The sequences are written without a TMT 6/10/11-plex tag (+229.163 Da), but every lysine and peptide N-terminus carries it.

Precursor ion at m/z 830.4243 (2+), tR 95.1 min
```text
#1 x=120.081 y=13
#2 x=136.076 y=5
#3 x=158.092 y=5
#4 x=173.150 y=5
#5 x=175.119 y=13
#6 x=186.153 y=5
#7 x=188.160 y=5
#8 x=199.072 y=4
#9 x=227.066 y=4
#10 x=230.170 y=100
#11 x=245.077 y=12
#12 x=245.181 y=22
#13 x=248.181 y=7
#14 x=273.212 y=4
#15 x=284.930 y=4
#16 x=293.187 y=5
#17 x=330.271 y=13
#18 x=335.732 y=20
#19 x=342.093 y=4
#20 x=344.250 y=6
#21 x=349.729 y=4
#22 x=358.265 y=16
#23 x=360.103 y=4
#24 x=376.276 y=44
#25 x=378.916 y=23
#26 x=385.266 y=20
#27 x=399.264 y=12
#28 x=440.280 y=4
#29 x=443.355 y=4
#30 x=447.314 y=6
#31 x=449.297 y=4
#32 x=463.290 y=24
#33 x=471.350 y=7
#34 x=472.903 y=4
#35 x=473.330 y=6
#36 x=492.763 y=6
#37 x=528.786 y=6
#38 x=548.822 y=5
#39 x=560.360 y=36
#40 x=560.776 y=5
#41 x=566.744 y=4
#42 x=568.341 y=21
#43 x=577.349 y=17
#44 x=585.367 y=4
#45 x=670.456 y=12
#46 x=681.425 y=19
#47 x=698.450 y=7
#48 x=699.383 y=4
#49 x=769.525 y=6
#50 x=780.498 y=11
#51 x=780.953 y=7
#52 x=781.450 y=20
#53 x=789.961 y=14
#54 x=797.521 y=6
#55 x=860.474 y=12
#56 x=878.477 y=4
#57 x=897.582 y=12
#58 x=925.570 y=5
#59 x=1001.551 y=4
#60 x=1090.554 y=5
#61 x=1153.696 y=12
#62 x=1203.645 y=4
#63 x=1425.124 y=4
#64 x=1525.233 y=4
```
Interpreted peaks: 230.170 is intact tag; 245.077 is y2-H2O; 360.103 is y3-H2O; 440.280 is b2-NH3; 463.290 is b6^2; 568.341 is b3-NH3; 577.349 is b8^2; 585.367 is b3; 670.456 is a4; 681.425 is b4-NH3; 698.450 is b4; 699.383 is b10^2; 769.525 is a5; 780.498 is b5-NH3; 797.521 is b5; 897.582 is a6; 925.570 is b6; 1153.696 is b8
Best hit: RAQIVQLDEDDE
ID confidence: secure, 99%
PTMs: only the fixed ones
Molecular formula: C66[13C]4H115N18[15N]O27
Mass error: +1.6 ppm
Matched intensity: 39%
Cleavages seen: 6 of 11
Observed mass: 1658.834 Da
Order taken from the database: R1-Q3, L7-D8, E9-D10, D11-E12

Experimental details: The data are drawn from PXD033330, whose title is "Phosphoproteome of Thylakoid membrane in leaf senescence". The sample was obtained from Arabidopsis thaliana. Experimental condition: material: leaf thylakoid membrane; extract: phosphopeptides (Fe3+-NTA IMAC enrichment); fraction: 03. The proteins had been digested by trypsin. Instrument for these spectra: Q Exactive.